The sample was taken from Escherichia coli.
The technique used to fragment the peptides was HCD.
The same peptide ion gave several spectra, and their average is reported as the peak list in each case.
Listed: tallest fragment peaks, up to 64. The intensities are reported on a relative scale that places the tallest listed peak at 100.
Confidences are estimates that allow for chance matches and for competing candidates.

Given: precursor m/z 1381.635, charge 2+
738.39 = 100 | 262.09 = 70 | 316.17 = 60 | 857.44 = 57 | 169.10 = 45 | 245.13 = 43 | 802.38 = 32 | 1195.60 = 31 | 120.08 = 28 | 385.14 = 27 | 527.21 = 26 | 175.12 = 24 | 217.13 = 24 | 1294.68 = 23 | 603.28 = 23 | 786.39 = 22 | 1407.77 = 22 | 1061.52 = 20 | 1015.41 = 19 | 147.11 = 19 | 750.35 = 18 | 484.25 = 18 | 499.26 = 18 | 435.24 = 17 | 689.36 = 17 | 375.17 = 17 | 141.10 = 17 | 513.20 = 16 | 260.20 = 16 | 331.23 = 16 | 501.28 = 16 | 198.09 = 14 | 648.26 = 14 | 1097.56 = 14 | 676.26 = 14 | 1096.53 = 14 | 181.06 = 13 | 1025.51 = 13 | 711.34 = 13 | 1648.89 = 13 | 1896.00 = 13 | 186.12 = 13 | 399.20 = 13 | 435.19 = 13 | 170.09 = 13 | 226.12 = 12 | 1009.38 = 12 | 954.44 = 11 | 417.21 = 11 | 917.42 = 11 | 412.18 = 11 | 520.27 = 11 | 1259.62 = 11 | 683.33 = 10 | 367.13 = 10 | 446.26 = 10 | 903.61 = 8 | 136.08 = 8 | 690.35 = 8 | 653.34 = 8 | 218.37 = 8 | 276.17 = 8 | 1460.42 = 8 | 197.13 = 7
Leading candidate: FPAFTGELPN[Deamidated]GDQYYGFPAENDALK - very likely
Mods: deamidation on N10; Molecular formula: C128H176N28O41; Monoisotopic mass: 2761.2548 Da
Matched peaks: 316.17: b3 | 857.44: y8 | 245.13: b2 | 120.08: immonium F | 385.14: int. PN[Deamidated]GD | 527.21: int. PAEND | 217.13: a2 | 603.28: int. PAFTGE | 1061.52: y10 | 147.11: y1 | 750.35: b7 | 689.36: y6 | 513.20: int. PN[Deamidated]GDQ | 260.20: y2 | 331.23: y3 | 676.26: int. PN[Deamidated]GDQY | 435.19: int. FTGE | 417.21: int. PAFT | 412.18: int. PAEN | 446.26: y4 | 136.08: immonium Y | 690.35: y6 M+1